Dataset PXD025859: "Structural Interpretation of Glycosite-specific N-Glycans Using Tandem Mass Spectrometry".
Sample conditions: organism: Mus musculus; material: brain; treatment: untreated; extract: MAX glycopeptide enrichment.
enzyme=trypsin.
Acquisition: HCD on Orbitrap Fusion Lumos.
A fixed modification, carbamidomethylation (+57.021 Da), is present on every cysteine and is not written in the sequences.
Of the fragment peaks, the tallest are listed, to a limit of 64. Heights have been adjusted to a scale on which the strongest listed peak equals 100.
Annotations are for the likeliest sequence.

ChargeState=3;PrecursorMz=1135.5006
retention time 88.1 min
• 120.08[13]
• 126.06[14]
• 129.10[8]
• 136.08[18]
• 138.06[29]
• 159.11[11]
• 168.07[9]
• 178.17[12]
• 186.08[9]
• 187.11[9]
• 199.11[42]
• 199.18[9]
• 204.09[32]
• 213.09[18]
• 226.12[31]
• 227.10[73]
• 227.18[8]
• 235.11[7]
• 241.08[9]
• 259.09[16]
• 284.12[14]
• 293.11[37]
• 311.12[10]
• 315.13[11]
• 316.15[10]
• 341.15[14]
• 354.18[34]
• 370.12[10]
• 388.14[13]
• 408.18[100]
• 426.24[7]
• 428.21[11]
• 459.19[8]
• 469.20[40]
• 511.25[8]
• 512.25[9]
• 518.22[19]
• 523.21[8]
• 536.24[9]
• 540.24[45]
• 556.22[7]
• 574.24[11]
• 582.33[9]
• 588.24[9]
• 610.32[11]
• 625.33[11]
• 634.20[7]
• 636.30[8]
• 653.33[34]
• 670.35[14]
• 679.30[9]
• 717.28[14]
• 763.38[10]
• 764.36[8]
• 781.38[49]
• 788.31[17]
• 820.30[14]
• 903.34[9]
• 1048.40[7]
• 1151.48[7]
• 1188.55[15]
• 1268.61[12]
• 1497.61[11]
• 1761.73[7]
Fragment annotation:
311.12  y2+ +EY
408.18  y3+ +P
536.24  y4+ +Q
1188.55  y10+
187.11  b2+ +SV
316.15  b3+ +E
574.24  b5+ +EE
820.30  b7+ +MD
1048.40  b9+ +PM
293.11  y2-H2O+
518.22  y4-H2O+
556.22  b5-H2O+
159.11  a2+
284.12  int. APD
315.13  int. QDA
341.15  int. PDAG
354.18  int. PQQ
370.12  int. EEE-H2O
388.14  int. EEE
428.21  int. QDAI
459.19  int. PMTE
469.20  int. PQQD
511.25  int. PDAGLG
540.24  int. PQQDA
588.24  int. PMTEE
653.33  int. PQQDAI
717.28  int. PMTEEE
136.08  imm Y
Best match: SVEEEMDPMTEEEAPDAGLGVPQQDAIQPEY [0.90]
PTMs: none | Molecular formula: C143H218N34O58S2 | Calculated monoisotopic mass: 3403.4596 Da | Precursor error: +6.0 ppm | Matched intensity: 49% | Bond coverage: 9 of 30 | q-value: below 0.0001 | From protein: Calcium/calmodulin-dependent protein kinase type IV (Camk4, P08414) | Neutral mass: 3403.480 Da | Order not shown by the fragments: S1-V2, M6-D7, P8-M9, T10-V21, P22-I27, E30-Y31